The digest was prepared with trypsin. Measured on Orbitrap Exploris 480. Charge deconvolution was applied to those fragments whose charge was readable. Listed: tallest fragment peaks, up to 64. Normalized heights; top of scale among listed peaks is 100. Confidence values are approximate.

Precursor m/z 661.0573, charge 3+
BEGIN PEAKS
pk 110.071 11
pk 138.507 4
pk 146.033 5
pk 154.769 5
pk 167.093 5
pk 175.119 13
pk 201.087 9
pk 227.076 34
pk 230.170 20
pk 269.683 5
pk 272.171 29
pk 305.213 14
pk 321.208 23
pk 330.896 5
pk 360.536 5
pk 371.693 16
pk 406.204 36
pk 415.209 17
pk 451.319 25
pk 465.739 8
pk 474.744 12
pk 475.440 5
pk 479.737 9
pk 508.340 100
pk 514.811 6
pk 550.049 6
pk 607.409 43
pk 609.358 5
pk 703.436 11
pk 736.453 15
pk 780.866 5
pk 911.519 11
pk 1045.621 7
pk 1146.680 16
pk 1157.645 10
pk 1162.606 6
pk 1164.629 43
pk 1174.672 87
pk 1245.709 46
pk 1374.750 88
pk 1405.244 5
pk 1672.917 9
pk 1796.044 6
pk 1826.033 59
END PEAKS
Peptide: [TMTpro]-RIEGITAEAEVGK[TMTpro] (0.99)
Bonds covered: 7 of 12
Observed mass: 1980.150 Da
Stretches of unproven order: R1-E3, G4-A7
Assignments:
- 508.340: y2
- 1374.750: b10
- 1174.672: b8
- 1245.709: b9
- 607.409: y3
- 451.319: y1
- 1146.680: a8
- 736.453: y4
- 305.213: tag ion
- 703.436: b3
- 1157.645: b8-17
- 201.087: internal-AE
- 1045.621: b7
- 514.811: b7-17^2